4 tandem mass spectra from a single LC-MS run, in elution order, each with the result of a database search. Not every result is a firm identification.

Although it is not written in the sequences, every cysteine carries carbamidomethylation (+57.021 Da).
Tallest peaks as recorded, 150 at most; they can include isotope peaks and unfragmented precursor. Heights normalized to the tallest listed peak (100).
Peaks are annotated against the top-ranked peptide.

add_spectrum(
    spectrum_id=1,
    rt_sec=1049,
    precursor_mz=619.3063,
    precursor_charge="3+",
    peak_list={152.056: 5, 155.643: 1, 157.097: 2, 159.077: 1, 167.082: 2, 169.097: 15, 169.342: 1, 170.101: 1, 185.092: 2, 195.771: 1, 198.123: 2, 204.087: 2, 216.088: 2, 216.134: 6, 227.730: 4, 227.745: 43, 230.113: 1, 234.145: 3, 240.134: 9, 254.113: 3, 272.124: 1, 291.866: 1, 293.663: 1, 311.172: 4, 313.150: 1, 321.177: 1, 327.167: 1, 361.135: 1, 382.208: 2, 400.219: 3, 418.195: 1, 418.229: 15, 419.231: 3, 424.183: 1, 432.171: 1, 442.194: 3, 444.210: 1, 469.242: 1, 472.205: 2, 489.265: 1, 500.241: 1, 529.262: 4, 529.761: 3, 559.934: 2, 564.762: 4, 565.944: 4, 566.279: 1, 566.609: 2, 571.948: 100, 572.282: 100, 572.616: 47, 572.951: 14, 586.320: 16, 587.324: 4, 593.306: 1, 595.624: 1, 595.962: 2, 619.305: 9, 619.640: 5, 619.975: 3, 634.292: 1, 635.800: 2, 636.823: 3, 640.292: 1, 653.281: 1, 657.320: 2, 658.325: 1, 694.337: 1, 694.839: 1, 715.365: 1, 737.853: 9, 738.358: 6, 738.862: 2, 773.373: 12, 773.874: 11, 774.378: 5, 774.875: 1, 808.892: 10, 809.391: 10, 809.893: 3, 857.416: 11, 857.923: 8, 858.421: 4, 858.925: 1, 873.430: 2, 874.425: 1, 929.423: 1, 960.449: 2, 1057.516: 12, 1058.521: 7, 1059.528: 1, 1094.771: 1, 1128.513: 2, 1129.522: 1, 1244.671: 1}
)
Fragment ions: 234.15 (y2 +SK), 321.18 (y3 +S), 418.23 (y4 +P), 489.27 (y5 +A), 586.32 (y6 +P), 293.66 (y6²⁺), 715.37 (y7 +E), 873.43 (y9 +SA), 1057.52 (y11 +PS), 529.26 (y11²⁺), 593.31 (y12²⁺ +K), 636.82 (y13²⁺ +S), 694.34 (y14²⁺ +D), 737.85 (y15²⁺ +S), 773.37 (y16²⁺ +A), 808.89 (y17²⁺ +A), 857.42 (y18²⁺ +P), 571.95 (y18³⁺), 595.62 (y19³⁺ +A), 240.13 (b3 +AAP), 311.17 (b4 +A), 382.21 (b5 +A), 469.24 (b6 +S), 635.80 (b14²⁺), 216.13 (y2-H2O), 400.22 (y4-H2O), 619.31 (parent³⁺), 230.11 (internal AAS), 254.11 (internal PSS-H2O), 272.12 (internal PSS), 327.17 (internal PAAS), 361.14 (internal ASDS), 418.20 (internal SDSK), 442.19 (internal PAASD), 472.21 (internal PSSAE), 419.23 (y4 iso1), 529.76 (y11²⁺ iso1), 572.28 (y18³⁺ iso1), 572.62 (y18³⁺ iso2), 572.95 (y18³⁺ iso3), 587.32 (y6 iso1), 595.96 (y19³⁺ iso1), 619.64 (parent³⁺ iso1), 619.98 (parent³⁺ iso2), 694.84 (y14²⁺ iso1), 738.36 (y15²⁺ iso1), 738.86 (y15²⁺ iso2), 773.87 (y16²⁺ iso1), 774.38 (y16²⁺ iso2), 774.88 (y16²⁺ iso3), 809.39 (y17²⁺ iso1), 809.89 (y17²⁺ iso2), 857.92 (y18²⁺ iso1), 858.42 (y18²⁺ iso2), 858.93 (y18²⁺ iso3), 1058.52 (y11 iso1), 1059.53 (y11 iso2)
Possible sequences:
1. AAPAASDSKPSSAEPAPSSK [very strong]

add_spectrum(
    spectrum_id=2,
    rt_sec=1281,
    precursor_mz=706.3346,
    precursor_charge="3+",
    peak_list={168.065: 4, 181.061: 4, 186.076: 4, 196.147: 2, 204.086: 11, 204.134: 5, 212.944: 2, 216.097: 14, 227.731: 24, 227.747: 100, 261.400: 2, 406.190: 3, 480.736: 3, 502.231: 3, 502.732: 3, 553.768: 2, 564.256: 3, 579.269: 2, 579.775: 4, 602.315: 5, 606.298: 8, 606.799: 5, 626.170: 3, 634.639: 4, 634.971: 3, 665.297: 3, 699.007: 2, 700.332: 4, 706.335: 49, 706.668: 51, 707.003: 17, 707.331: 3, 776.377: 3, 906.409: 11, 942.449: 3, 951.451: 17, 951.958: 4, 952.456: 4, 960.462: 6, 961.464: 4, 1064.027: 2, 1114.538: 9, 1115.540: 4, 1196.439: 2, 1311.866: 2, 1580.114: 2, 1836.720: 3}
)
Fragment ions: 204.13 (y2 +GK), 406.19 (y4 +SN(deam)), 602.32 (y6 +PV), 776.38 (y8 +SS), 960.46 (y10 +PS), 480.74 (y10²⁺), 1114.54 (y12 +PG), 606.30 (y13²⁺ +P), 951.45 (y20²⁺), 634.64 (y20³⁺), 216.10 (b2 +SQ), 564.26 (b5 +PNH), 665.30 (b6 +T), 906.41 (b9 +PSG), 502.23 (b10²⁺ +P), 579.27 (b12²⁺ +PG), 942.45 (y10-H2O), 700.33 (parent-H2O³⁺), 706.34 (parent³⁺), 502.73 (b10²⁺ iso1), 606.80 (y13²⁺ iso1), 634.97 (y20³⁺ iso1), 706.67 (parent³⁺ iso1), 707.00 (parent³⁺ iso2), 951.96 (y20²⁺ iso1), 952.46 (y20²⁺ iso2), 961.46 (y10 iso1), 1115.54 (y12 iso1)
Possible sequences:
1. SQPNHTPSGPPGPSSSPVSN(deam)GK [strong]

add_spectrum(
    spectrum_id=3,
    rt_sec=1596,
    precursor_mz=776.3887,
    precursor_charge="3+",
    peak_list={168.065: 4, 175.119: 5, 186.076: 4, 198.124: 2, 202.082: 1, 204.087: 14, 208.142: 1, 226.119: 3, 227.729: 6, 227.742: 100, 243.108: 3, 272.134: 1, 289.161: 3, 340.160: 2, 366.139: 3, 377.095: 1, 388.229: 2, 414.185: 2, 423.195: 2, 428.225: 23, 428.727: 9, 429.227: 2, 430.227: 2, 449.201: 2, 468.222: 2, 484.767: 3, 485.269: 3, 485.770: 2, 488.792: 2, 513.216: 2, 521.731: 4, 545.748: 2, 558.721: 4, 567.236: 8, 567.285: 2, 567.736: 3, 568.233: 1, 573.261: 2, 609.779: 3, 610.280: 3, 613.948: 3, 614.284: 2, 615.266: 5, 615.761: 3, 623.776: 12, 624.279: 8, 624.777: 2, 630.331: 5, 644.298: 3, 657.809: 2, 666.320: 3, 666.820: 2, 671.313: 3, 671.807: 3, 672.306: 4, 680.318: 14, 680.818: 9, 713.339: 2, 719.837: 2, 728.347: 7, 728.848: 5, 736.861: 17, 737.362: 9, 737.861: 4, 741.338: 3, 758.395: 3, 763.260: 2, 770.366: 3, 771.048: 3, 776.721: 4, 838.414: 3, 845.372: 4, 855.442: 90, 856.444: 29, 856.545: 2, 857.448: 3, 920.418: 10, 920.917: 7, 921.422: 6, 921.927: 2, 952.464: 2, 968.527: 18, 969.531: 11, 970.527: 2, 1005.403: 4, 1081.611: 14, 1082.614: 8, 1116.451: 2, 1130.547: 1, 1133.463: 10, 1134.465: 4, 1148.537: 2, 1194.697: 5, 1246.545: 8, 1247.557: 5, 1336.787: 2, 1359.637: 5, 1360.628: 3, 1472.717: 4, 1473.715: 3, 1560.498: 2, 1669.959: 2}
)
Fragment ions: 175.12 (y1 +R), 289.16 (y2 +N), 388.23 (y3 +V), 630.33 (y5 +NQ), 758.40 (y6 +Q), 855.44 (y7 +P), 428.23 (y7²⁺), 968.53 (y8 +I), 484.77 (y8²⁺), 1081.61 (y9 +I), 1194.70 (y10 +I), 573.26 (b5), 644.30 (b6 +A), 845.37 (b8 +NS), 423.20 (b8²⁺), 1005.40 (b9 +C), 1133.46 (b10 +Q), 567.24 (b10²⁺), 1246.55 (b11 +I), 623.78 (b11²⁺), 1359.64 (b12 +I), 680.32 (b12²⁺), 1472.72 (b13 +I), 736.86 (b13²⁺), 272.13 (y2-NH3), 838.41 (y7-NH3), 226.12 (b2-NH3), 414.19 (b8-H2O²⁺), 558.72 (b10-NH3²⁺), 615.27 (b11-NH3²⁺), 671.31 (b12-H2O²⁺), 671.81 (b12-NH3²⁺), 728.35 (b13-NH3²⁺), 202.08 (internal NS), 243.11 (internal QN), 340.16 (internal PQN), 468.22 (internal PQNQ), 567.29 (internal PQNQV), 428.73 (y7²⁺ iso1), 429.23 (y7²⁺ iso2), 485.27 (y8²⁺ iso1), 485.77 (y8²⁺ iso2), 567.74 (b10²⁺ iso1), 568.23 (b10²⁺ iso2), 624.28 (b11²⁺ iso1), 624.78 (b11²⁺ iso2), 672.31 (b12-NH3²⁺ iso1), 680.82 (b12²⁺ iso1), 728.85 (b13-NH3²⁺ iso1), 737.36 (b13²⁺ iso1), 737.86 (b13²⁺ iso2), 856.44 (y7 iso1), 857.45 (y7 iso2), 969.53 (y8 iso1), 970.53 (y8 iso2), 1082.61 (y9 iso1), 1134.47 (b10 iso1), 1247.56 (b11 iso1), 1473.72 (b13 iso1)
Possible sequences:
1. KNTNDANSCQIIIPQNQVNR [very strong]

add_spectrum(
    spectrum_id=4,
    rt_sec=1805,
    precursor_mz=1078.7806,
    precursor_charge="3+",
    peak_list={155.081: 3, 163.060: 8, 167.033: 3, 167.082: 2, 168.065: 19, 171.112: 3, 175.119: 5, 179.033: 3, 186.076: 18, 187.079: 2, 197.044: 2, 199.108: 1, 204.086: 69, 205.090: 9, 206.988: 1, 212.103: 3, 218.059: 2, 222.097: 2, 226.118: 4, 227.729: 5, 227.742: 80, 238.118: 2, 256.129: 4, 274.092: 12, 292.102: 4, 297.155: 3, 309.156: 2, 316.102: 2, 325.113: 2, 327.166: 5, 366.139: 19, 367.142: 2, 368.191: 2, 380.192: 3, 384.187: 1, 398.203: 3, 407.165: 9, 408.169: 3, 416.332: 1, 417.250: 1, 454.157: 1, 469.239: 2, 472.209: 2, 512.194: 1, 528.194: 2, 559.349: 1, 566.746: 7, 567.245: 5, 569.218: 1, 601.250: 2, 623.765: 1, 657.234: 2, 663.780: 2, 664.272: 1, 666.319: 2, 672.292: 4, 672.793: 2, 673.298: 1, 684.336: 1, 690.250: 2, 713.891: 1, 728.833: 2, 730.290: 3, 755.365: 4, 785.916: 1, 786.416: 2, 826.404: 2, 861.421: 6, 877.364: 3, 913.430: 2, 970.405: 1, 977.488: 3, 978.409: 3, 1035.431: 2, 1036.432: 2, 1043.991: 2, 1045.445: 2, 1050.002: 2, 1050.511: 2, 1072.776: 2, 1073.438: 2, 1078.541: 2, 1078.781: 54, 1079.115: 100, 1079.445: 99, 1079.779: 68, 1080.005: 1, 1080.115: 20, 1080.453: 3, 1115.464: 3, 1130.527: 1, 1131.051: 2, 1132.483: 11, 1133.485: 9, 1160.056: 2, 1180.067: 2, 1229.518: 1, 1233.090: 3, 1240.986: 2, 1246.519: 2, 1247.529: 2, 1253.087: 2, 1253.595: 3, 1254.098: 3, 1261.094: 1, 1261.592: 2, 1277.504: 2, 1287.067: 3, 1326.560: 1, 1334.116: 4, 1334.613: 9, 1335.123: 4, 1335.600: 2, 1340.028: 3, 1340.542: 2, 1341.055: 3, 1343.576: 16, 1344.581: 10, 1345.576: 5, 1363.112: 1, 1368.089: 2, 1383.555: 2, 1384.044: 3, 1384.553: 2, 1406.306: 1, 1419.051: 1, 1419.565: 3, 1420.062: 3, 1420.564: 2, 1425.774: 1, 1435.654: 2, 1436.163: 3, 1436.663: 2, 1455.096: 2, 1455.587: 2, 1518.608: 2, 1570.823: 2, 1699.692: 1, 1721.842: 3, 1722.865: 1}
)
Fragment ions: 175.12 (y1 +R), 472.21 (y3 +CH), 601.25 (y4 +E), 730.29 (y5 +E), 877.36 (y6 +F), 978.41 (y7 +T), 1035.43 (y8 +G), 1132.48 (y9 +P), 566.75 (y9²⁺), 1246.52 (y10 +N), 623.77 (y10²⁺), 1343.58 (y11 +P), 672.29 (y11²⁺), 728.83 (y12²⁺ +L), 1340.03 (y25²⁺), 1383.56 (y26²⁺ +S), 1419.05 (y27²⁺ +A), 1518.61 (y30²⁺ +GAA), 199.11 (b2 +TP), 256.13 (b3 +G), 327.17 (b4 +A), 398.20 (b5 +A), 469.24 (b6 +A), 684.34 (b9 +SGA), 755.37 (b10 +A), 826.40 (b11 +A), 913.43 (b12 +S), 1115.46 (y9-NH3), 1326.56 (y11-NH3), 663.78 (y11-NH3²⁺), 238.12 (b3-H2O), 309.16 (b4-H2O), 380.19 (b5-H2O), 666.32 (b9-H2O), 171.11 (a2), 1072.78 (parent-H2O³⁺), 1078.78 (parent³⁺), 226.12 (internal PGA), 297.16 (internal PGAA), 368.19 (internal PGAAA), 567.25 (y9²⁺ iso1), 672.79 (y11²⁺ iso1), 673.30 (y11²⁺ iso2), 1036.43 (y8 iso1), 1079.12 (parent³⁺ iso1), 1079.45 (parent³⁺ iso2), 1079.78 (parent³⁺ iso3), 1133.49 (y9 iso1), 1247.53 (y10 iso1), 1344.58 (y11 iso1), 1345.58 (y11 iso2)
Possible sequences:
1. TPGAAASGAAASSNDGN(deam)CGCLPNPGTFEECHR [weak]
2. TPGAAASGAAASSN(deam)DGNCGCLPNPGTFEECHR [weak]
The peaks do not settle the modification site.

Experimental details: The proteins had been digested by trypsin. The method of fragmentation was HCD.